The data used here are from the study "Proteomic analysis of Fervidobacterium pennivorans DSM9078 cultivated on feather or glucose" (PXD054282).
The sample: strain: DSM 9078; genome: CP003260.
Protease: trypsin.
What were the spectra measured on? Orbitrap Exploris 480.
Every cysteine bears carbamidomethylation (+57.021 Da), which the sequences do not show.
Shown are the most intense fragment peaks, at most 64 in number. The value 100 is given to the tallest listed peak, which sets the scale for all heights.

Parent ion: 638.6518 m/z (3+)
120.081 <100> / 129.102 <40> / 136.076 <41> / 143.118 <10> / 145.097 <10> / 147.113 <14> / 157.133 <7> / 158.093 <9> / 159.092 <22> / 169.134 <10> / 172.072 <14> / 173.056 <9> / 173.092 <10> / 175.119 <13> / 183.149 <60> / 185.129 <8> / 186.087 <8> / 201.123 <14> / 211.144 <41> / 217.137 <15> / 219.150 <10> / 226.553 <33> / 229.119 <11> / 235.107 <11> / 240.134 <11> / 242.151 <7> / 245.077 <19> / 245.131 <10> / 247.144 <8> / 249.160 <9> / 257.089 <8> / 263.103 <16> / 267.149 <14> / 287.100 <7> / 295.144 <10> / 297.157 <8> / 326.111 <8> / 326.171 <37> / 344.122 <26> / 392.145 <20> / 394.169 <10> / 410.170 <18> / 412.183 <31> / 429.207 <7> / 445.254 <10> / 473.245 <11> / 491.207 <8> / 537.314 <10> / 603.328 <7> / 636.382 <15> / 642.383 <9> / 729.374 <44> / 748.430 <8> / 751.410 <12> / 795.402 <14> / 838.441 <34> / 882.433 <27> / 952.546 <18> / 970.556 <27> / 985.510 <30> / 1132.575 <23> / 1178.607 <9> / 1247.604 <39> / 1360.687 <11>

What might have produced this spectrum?
DGNGIPLDFFSDVYARK
ID confidence: firm

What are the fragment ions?
120.081 is F immonium | 729.374 is y12 2+ | 136.076 is Y immonium | 129.102 is y1-H2O | 1247.604 is y10 | 326.171 is int. PLD | 838.441 is y7 | 985.510 is y8 | 344.122 is b4 | 1132.575 is y9 | 410.170 is int. DFF | 636.382 is y5 | 147.113 is y1 | 751.410 is y6 | 1360.687 is y11 | 537.314 is y4 | 173.056 is b2 | 326.111 is b4-H2O | 287.100 is b3

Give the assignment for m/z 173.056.
Ion: b2. m/z: 173.056. Corresponds to the first 2 residues (DG), charge 1+.